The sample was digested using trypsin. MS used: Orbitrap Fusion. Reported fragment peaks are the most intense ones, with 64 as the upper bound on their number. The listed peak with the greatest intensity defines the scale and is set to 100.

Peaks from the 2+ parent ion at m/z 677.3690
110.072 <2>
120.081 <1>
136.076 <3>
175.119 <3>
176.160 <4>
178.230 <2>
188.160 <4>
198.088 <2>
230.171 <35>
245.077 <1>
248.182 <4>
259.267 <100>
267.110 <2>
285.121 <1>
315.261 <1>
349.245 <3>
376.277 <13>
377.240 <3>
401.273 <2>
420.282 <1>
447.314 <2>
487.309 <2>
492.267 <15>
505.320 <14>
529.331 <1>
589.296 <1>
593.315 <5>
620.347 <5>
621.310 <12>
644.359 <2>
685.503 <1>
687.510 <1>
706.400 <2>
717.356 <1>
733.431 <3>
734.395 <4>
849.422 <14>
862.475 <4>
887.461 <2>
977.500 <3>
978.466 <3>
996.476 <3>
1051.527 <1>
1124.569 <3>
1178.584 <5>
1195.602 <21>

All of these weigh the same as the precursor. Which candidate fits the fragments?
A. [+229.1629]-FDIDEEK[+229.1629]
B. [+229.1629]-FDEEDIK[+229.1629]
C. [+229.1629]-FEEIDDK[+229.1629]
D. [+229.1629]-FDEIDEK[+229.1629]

D

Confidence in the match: 99%
Marked peaks: 120.081 (imm(F)), 230.171 (tag ion), 349.245 (a1), 376.277 (y1), 377.240 (b1), 487.309 (y2-H2O), 492.267 (b2), 505.320 (y2), 593.315 (a3), 620.347 (y3), 621.310 (b3), 706.400 (a4), 733.431 (y4), 734.395 (b4), 849.422 (b5), 862.475 (y5), 977.500 (y6), 978.466 (b6)